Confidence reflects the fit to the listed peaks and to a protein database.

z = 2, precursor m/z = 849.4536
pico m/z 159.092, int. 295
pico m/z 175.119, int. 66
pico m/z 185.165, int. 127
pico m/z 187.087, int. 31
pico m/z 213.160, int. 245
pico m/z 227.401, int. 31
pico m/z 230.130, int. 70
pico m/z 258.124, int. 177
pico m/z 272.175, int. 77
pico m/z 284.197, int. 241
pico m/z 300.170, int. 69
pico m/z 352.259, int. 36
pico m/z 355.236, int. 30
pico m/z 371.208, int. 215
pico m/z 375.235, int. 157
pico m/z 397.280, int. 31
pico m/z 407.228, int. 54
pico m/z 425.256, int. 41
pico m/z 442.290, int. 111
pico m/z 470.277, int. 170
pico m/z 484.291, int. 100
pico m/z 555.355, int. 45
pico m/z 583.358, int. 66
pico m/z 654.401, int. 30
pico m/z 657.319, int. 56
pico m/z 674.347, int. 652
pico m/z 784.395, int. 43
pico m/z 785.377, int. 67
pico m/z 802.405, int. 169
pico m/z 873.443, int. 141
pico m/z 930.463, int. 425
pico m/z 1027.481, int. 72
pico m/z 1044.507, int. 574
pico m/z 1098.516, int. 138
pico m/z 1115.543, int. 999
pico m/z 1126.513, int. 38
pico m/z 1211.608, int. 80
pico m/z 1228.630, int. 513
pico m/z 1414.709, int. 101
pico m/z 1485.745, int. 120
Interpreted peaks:
159.092	Imm-W
175.119	y1
185.165	a2
213.160	b2
230.130	internal AW-CO
258.124	internal AW
272.175	internal WL-CO
284.197	b3
300.170	internal WL
371.208	internal LAW
375.235	y3
470.277	b4
484.291	internal LAWL
583.358	b5
654.401	b6
657.319	y6-NH3
674.347	y6
784.395	y7-H2O
785.377	y7-NH3
802.405	y7
873.443	y8
930.463	y9
1027.481	y10-NH3
1044.507	y10
1098.516	y11-NH3
1115.543	y11
1211.608	y12-NH3
1228.630	y12
1414.709	y13
1485.745	y14
First choice: VLAWLANGAQPSDTVR [99%]
Chemical formula: C75H120N22O23; Theoretical neutral mass: 1696.8897 Da; Precursor mass error: +1.8 ppm; Bond coverage: 11 of 15; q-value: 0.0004; Residues the ladder does not order: V1-L2, P11-D13, T14-V15

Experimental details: The sample was sourced from Streptococcus pneumoniae D39. Experimental condition: strain: D39; material: cell lysate; medium: C+Y medium; time: exponential phase (OD600 0.2); extract: GFP-Trap pull-down. The proteins had been digested by trypsin. Instrument: Orbitrap Exploris 480.